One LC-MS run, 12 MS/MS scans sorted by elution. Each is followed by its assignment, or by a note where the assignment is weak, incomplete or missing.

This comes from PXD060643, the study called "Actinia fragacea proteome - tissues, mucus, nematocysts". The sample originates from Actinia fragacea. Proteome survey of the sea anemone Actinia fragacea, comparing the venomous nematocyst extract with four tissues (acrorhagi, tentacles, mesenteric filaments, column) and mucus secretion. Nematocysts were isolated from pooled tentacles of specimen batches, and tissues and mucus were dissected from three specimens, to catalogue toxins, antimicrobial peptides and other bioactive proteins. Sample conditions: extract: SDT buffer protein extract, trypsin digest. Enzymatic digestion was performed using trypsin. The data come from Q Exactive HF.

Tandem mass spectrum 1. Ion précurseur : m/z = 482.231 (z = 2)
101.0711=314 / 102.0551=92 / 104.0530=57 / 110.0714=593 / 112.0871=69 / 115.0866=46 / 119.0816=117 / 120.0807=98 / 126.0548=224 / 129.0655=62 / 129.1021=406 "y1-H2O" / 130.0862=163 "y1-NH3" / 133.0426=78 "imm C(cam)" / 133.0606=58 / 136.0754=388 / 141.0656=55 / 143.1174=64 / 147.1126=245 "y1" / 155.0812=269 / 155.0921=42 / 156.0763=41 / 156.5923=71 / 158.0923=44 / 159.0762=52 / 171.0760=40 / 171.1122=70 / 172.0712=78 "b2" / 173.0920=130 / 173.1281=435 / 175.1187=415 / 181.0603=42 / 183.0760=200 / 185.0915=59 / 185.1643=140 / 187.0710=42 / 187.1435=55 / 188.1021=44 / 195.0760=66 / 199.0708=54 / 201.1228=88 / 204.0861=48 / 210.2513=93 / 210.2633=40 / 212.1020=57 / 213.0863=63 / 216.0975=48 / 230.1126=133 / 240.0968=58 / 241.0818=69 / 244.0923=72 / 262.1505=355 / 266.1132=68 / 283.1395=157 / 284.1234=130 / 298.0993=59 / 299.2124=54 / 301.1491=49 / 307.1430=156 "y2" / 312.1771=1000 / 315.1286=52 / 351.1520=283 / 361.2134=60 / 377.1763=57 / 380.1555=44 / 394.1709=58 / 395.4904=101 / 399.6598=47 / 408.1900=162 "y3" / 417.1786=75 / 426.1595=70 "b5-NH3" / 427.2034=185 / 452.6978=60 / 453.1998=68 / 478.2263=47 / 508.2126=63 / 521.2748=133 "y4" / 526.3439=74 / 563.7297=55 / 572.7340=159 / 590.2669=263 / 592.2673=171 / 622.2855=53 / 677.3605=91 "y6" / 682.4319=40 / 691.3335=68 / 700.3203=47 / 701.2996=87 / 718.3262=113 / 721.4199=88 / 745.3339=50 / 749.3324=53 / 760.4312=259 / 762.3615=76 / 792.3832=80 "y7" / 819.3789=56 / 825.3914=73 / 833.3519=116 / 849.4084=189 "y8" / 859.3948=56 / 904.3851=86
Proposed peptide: NGDGVITC[Carbamidomethyl]K
Probability: 90%
Molecular formula: C38H66N12O15S
Cleavage: one end was not made by the enzyme
Residues the ladder does not order: G4-V5

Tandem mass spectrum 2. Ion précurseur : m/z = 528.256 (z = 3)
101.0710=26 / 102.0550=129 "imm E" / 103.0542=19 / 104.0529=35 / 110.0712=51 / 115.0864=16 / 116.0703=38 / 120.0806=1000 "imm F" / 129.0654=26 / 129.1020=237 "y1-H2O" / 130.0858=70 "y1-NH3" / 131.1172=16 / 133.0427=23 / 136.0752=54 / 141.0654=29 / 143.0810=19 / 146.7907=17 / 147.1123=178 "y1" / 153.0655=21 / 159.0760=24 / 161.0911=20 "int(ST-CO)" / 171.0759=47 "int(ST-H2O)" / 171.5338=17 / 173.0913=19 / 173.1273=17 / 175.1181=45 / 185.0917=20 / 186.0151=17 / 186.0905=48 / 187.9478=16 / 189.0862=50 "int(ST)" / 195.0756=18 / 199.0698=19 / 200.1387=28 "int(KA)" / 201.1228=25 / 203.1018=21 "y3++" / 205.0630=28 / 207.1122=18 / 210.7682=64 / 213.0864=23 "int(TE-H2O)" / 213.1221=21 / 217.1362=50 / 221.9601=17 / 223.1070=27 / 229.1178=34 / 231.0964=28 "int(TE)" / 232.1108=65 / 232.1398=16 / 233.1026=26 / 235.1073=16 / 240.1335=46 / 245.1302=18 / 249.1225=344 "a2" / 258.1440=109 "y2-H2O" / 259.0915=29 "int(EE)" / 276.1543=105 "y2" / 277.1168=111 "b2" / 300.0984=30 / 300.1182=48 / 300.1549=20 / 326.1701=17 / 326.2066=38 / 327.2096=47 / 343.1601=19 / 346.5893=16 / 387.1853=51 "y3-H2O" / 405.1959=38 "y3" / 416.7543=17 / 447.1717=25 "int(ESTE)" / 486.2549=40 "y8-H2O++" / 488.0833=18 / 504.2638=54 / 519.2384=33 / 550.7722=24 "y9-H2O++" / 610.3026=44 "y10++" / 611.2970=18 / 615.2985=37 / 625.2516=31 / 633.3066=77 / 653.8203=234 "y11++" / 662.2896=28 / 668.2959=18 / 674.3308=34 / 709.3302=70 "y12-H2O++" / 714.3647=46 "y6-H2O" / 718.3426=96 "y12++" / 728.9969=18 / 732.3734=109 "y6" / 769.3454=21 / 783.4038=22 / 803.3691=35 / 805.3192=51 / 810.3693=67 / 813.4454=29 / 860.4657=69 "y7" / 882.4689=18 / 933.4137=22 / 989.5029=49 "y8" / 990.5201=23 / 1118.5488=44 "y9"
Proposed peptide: FESTEEKAE[Methyl]IEEK
Probability: 85%
Molecular formula: C68H107N15O28
Residues the ladder does not order: A8-I10

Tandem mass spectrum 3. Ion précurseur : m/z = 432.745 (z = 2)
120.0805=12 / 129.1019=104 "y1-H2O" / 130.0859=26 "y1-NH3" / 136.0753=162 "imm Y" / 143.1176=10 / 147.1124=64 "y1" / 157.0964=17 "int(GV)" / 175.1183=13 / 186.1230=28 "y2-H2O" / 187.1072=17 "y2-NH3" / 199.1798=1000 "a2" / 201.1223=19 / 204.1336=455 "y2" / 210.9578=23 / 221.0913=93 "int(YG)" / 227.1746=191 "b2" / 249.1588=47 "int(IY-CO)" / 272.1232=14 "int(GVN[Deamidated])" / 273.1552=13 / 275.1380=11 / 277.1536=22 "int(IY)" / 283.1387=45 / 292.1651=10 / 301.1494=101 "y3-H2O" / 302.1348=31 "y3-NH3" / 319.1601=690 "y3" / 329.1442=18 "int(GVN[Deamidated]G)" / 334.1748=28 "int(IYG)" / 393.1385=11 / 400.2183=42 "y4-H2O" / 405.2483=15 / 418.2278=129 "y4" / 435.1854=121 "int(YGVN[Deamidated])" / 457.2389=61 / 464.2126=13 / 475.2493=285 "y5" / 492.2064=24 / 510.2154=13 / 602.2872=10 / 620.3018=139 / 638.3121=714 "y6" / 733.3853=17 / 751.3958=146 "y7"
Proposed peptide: IIYGVN[Deamidated]GK
Probability: 99%
Molecular formula: C40H65N9O12
Residues the ladder does not order: none

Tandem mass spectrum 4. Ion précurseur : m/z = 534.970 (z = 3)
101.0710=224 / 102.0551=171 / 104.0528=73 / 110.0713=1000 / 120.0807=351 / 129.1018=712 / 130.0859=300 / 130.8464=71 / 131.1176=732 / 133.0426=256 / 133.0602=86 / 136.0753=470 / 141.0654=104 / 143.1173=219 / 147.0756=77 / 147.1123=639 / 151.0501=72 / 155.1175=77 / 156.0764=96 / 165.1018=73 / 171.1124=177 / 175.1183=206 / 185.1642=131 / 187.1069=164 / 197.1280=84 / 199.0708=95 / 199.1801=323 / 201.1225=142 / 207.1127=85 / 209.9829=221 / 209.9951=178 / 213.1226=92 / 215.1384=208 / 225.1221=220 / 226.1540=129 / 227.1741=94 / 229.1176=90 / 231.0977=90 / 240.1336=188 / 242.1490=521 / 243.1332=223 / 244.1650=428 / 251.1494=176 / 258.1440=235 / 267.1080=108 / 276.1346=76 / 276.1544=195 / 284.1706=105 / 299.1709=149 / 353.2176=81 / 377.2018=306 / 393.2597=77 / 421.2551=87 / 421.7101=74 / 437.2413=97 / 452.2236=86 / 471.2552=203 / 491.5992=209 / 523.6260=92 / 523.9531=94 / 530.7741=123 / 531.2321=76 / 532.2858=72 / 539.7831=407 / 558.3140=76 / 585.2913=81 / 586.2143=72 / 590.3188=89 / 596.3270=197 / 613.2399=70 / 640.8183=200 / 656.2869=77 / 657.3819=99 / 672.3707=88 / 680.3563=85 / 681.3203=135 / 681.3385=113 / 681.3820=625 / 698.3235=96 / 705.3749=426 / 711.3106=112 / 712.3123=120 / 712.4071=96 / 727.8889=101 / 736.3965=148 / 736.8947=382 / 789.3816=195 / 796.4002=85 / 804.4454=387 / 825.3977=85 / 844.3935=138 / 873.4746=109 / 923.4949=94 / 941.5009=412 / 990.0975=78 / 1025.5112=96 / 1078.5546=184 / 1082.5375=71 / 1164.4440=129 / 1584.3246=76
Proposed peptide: no confident match

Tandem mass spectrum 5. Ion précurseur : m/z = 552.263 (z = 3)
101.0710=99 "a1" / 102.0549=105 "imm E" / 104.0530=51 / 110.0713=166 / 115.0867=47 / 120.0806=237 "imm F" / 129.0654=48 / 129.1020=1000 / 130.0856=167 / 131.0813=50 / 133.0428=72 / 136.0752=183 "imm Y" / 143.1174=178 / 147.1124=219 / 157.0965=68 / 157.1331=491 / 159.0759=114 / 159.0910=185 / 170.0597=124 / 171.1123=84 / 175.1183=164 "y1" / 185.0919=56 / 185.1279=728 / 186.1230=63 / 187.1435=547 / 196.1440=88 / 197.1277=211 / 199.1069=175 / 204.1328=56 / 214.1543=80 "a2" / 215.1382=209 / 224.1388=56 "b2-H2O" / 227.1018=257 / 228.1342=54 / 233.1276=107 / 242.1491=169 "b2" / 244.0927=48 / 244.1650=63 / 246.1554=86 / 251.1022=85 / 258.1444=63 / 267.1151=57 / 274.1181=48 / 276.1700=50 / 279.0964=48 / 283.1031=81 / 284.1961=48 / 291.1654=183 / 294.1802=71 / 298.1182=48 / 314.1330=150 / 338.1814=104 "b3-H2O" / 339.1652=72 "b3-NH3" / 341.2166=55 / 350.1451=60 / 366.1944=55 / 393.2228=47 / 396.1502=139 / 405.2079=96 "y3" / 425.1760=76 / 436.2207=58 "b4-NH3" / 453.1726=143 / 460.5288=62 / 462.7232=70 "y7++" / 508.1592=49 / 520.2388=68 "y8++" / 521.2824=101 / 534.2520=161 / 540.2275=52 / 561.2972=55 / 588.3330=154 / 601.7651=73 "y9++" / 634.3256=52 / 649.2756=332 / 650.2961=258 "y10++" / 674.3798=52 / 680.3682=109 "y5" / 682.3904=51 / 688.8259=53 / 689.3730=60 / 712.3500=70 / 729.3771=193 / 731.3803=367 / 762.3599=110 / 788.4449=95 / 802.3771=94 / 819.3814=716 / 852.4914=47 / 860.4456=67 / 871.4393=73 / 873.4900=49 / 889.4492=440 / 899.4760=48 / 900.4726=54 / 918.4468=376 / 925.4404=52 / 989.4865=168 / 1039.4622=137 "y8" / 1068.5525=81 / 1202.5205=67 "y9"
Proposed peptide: QLNPYDEDKFTER
Probability: 95%
Molecular formula: C72H107N19O26
Cleavage: one end was not made by the enzyme
Residues the ladder does not order: Q1-L2, E7-D8, K9-F10, T11-E12

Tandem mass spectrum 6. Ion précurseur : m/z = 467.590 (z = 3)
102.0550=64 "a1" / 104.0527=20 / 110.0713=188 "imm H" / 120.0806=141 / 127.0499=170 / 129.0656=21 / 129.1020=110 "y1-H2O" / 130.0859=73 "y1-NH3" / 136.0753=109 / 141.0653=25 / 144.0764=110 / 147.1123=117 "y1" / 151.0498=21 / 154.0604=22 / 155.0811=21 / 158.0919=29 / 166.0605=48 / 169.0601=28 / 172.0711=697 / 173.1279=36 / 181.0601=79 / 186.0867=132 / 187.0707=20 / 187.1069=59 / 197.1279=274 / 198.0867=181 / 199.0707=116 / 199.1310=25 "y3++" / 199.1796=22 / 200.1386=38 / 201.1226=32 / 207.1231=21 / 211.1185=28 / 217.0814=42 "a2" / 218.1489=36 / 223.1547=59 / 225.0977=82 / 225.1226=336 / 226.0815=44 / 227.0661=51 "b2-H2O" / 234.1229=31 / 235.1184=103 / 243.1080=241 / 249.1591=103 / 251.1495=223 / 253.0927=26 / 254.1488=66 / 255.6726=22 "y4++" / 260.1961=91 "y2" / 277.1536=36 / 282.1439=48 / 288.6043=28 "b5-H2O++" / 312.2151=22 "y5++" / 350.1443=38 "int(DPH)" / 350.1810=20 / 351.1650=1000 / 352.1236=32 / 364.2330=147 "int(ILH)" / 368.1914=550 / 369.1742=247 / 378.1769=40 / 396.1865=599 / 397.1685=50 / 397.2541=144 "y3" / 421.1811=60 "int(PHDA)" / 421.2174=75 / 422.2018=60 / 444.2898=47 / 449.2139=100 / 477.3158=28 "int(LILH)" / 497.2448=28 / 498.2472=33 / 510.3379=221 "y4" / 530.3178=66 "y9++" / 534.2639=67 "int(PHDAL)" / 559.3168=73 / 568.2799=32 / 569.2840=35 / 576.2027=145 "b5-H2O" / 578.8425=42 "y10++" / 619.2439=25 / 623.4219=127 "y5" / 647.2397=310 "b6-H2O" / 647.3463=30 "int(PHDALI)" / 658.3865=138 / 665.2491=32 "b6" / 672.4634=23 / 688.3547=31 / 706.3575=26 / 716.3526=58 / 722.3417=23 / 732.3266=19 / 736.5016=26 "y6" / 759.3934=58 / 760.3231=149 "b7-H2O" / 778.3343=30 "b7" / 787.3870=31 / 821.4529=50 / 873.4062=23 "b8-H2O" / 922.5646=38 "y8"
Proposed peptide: Q[Deamidated]DPHDALILHLK
Probability: 98%
Molecular formula: C63H101N17O19
Residues the ladder does not order: Q1-D2, D5-A6

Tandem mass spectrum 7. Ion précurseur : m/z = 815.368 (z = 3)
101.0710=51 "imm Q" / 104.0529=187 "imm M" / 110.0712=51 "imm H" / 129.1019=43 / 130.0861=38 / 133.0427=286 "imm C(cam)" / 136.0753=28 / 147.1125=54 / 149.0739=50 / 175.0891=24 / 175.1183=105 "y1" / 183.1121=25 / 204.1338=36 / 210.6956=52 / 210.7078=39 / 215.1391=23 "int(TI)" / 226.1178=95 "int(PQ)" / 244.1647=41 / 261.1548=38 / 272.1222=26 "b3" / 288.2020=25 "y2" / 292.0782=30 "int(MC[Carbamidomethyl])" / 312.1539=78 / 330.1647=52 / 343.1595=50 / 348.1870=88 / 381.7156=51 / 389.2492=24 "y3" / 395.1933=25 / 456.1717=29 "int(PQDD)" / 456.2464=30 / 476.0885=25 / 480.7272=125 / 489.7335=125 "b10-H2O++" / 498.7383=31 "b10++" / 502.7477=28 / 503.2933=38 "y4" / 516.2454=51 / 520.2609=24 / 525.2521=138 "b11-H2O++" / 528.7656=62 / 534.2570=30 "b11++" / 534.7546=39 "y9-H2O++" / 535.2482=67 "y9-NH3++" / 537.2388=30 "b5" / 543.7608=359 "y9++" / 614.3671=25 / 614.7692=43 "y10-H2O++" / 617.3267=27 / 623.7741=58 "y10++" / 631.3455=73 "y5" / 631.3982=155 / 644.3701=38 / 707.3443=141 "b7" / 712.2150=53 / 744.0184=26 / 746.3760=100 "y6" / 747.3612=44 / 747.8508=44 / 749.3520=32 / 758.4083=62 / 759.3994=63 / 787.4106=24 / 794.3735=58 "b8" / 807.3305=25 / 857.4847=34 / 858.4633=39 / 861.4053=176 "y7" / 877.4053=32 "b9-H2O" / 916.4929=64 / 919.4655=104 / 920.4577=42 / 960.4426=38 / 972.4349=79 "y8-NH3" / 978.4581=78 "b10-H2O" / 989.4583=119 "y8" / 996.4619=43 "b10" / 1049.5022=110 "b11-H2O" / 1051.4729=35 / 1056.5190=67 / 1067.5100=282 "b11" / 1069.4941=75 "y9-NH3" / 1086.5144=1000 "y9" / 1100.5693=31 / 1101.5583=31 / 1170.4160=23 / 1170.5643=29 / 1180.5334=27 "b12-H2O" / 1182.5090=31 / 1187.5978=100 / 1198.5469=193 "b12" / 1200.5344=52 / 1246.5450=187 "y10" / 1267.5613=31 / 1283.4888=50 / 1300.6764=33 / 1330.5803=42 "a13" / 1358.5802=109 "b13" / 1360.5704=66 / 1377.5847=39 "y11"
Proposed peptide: N[Deamidated]GVQHGLSTTAMC[Carbamidomethyl]PQDDQNTIR
Probability: 99%
Molecular formula: C97H158N32O38S2
Residues the ladder does not order: N1-V3, Q4-H5, G6-L7

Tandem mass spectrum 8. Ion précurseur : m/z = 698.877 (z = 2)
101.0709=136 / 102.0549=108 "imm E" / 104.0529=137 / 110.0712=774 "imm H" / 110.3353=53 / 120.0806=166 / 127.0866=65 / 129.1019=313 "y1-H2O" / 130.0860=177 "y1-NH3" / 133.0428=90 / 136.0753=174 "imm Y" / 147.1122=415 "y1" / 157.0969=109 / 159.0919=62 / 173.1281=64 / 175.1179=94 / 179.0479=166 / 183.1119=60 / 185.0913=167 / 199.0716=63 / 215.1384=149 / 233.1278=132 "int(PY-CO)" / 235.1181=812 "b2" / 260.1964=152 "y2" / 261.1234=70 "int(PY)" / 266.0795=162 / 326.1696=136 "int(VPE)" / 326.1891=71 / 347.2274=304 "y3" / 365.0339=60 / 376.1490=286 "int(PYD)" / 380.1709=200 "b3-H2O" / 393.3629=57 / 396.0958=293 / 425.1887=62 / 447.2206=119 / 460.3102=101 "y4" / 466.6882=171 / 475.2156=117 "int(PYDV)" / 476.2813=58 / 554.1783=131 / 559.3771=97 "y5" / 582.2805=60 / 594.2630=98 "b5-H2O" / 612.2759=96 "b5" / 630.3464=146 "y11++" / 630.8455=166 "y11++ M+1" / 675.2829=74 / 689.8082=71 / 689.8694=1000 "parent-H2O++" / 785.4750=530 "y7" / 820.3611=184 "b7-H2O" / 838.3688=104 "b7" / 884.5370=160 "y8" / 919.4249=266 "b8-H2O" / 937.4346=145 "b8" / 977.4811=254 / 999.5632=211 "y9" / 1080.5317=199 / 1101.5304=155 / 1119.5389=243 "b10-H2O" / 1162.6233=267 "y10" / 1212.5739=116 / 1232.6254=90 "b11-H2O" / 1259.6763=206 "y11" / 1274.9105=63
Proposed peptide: HPYDVPEVISLK
Probability: 99%
Molecular formula: C65H101N15O19
Cleavage: one end was not made by the enzyme
Residues the ladder does not order: P6-E7

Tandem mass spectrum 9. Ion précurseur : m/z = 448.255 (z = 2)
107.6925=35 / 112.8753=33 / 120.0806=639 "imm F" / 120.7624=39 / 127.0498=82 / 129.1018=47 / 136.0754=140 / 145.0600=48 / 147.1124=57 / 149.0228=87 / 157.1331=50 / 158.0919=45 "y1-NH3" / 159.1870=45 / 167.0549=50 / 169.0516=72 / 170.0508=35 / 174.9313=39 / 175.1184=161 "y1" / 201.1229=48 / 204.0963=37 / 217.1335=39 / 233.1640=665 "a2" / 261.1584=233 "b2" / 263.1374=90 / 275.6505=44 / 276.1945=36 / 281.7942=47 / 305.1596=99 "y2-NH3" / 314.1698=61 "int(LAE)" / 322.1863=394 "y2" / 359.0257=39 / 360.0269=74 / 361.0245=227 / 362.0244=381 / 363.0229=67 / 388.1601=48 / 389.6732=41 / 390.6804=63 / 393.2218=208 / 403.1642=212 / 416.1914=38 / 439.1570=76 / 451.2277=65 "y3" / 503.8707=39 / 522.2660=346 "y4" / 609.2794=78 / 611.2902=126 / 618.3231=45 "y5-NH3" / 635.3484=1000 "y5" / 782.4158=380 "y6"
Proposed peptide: IFLAEFR
Probability: 99%
Molecular formula: C44H66N10O10
Cleavage: one end was not made by the enzyme
Residues the ladder does not order: none

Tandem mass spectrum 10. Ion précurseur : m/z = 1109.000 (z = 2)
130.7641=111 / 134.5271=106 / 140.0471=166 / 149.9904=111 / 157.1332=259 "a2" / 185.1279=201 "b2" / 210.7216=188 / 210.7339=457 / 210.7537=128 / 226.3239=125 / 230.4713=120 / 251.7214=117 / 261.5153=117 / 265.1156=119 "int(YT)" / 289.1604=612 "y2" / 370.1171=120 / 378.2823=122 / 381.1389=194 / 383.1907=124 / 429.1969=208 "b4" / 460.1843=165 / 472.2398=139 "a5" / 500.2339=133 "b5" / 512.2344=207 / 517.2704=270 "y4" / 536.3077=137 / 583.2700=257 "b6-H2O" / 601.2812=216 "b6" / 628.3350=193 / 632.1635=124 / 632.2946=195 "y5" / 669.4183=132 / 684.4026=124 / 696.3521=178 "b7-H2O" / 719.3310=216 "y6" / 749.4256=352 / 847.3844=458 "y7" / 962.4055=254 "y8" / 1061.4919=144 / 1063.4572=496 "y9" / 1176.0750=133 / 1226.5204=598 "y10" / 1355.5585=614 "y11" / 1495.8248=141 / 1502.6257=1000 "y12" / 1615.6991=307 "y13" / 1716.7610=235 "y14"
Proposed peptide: AIEDATLFEYTDQSDLDNR via the M+1 peak
Probability: 99%
Molecular formula: C94H142N24O38
Residues the ladder does not order: A1-I2, E3-D4, L16-D17, N18-R19

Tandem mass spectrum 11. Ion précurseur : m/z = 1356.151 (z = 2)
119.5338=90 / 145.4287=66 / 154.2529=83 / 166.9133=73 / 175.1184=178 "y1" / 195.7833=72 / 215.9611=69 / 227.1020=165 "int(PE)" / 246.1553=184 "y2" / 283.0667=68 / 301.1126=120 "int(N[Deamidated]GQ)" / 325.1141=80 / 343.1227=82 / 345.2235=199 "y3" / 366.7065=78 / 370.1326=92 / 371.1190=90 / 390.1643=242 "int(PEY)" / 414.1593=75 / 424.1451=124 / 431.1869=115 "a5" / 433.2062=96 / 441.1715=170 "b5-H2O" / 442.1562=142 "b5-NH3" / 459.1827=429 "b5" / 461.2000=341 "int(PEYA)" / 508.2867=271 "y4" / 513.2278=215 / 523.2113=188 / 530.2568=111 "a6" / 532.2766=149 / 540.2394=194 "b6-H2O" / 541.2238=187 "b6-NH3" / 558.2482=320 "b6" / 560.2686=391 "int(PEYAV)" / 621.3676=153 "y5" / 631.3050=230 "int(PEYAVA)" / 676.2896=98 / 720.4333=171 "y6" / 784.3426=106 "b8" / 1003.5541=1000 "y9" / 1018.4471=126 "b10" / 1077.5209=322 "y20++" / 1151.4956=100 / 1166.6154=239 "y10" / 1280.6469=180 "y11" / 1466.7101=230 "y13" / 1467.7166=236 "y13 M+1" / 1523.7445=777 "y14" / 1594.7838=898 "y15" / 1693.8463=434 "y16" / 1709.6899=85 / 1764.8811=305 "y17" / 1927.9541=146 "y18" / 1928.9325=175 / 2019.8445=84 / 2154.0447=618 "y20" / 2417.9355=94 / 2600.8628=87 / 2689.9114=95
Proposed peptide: ASN[Deamidated]GQVPEYAVAGGENYPGEVLYVAR
Probability: 95%
Molecular formula: C120H179N31O41
Residues the ladder does not order: A1-Q5, P7-E8, G14-E15, P18-E20

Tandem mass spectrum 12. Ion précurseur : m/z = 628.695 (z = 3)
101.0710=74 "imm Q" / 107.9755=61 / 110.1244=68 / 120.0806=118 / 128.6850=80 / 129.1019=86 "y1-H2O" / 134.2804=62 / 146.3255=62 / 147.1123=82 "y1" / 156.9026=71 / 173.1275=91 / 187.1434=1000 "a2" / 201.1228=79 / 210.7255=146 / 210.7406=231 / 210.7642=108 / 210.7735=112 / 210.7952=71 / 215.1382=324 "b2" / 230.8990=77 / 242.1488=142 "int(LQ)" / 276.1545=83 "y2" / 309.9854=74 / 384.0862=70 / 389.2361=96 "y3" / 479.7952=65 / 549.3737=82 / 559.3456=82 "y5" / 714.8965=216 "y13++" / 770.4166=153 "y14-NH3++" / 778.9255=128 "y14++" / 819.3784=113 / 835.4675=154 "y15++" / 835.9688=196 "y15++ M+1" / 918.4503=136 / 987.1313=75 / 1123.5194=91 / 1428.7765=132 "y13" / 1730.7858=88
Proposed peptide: TILQADEVDKIVAVIEK
Probability: 90%
Molecular formula: C84H146N20O28
Cleavage: one end was not made by the enzyme
Residues the ladder does not order: T1-I2, A5-V12, A13-V14